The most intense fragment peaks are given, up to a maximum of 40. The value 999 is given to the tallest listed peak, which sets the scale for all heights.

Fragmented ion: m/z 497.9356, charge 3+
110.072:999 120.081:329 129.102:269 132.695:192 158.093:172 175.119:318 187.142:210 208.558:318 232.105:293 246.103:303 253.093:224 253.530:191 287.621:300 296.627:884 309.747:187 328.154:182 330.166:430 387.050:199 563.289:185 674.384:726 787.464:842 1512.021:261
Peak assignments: Imm-H (110.072) | y1-NH3 (158.093) | y1 (175.119) | b4 2+ (246.103) | b2 (253.093) | b5-H2O 2+ (287.621) | b5 2+ (296.627) | internal LDT (330.166) | y6 (674.384) | y7 (787.464)
Putative peptide: HDTHTILDTLVAR
Certainty: 0.99
Elemental formula: C64H106N20O21; Calculated monoisotopic mass: 1490.7841 Da; Neutral mass: 1490.785 Da; Stretches of unproven order: H1-D2, T3-H4, D8-A12

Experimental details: The biological source of the sample is Homo sapiens. Sample details: run type: fraction series; material: kidney cortex biopsy, pooled; fraction: gel slice 07. Digestion of the proteins employed trypsin. Mass spectrometer: Q Exactive HF.